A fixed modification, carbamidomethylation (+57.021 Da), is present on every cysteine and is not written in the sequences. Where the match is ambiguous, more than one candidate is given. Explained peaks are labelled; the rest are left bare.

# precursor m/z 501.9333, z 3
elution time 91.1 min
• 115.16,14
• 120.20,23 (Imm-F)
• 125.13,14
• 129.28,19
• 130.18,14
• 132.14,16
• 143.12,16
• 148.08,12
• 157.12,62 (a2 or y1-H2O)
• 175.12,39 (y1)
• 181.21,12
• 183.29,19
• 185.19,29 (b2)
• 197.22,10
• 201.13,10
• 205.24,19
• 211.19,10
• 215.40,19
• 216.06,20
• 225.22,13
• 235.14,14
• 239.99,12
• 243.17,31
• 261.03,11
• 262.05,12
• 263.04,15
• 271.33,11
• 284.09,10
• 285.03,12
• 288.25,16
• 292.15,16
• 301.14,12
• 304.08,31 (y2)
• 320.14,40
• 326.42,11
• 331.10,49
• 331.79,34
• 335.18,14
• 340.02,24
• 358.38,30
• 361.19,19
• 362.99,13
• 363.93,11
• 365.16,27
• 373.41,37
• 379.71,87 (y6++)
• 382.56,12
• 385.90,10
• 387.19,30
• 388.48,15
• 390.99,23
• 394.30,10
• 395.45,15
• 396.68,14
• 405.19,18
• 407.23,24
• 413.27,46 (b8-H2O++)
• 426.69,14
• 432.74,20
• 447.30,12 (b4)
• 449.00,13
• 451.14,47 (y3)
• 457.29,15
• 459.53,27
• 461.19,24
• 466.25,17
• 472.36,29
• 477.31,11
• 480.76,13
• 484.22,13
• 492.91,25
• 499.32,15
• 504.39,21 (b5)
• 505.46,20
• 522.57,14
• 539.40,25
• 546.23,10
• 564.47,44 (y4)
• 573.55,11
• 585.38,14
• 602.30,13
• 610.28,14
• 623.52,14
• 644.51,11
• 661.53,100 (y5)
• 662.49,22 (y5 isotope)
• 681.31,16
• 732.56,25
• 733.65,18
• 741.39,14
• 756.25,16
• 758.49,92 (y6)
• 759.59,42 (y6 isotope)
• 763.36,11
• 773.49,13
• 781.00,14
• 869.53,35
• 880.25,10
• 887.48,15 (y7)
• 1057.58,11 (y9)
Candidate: AIDFGIEPPLFER [0.99]
Modified residues: none
Molecular formula: C71H106N16O20
Mass error: +0.8 ppm
Explained intensity: 33%
Bond coverage: 10 of 12
Precursor neutral mass: 1502.778 Da
Residues whose order the peaks leave open: A1-I2, D3-F4

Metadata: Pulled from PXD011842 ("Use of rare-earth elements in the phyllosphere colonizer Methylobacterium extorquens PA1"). The sample was taken from Methylorubrum extorquens PA1. Experimental condition: strain: PA1; material: bacterial cells. Digestion: trypsin. Mass spectrometer: Orbitrap Fusion. Fragmentation method: HCD. Fragments were measured at unit resolution, so match them within 0.5 m/z.